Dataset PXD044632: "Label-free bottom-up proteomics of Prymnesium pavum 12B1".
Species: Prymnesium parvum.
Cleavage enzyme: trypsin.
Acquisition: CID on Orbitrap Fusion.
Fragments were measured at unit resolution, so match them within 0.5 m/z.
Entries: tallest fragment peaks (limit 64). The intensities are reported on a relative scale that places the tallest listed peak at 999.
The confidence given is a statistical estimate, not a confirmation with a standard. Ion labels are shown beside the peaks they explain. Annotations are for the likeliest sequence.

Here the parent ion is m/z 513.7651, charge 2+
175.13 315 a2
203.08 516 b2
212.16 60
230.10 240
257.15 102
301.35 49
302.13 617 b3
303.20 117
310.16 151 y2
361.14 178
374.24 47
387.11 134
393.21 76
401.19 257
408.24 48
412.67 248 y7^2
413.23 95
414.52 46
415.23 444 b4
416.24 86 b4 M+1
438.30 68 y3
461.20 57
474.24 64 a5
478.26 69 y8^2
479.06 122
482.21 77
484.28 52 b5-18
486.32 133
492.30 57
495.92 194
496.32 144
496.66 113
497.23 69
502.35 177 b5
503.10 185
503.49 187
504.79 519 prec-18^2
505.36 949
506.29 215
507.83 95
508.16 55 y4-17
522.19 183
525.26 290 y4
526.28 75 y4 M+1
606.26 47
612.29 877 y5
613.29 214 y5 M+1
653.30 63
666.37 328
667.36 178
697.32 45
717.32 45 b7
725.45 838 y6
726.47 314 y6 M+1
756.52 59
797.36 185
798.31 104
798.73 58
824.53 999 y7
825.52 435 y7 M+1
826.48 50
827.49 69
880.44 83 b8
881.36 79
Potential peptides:
1) AMVLSSQYK [0.99]
Share of listed intensity explained: 58%
Bond coverage: 8 of 8
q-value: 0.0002
Source protein: Cytochrome b-c1 complex subunit 7 (AB1Y20_014903, A0AB34JWV8)
Position in protein: 62-70
Observed mass: 1025.516 Da
Residues the ladder does not order: none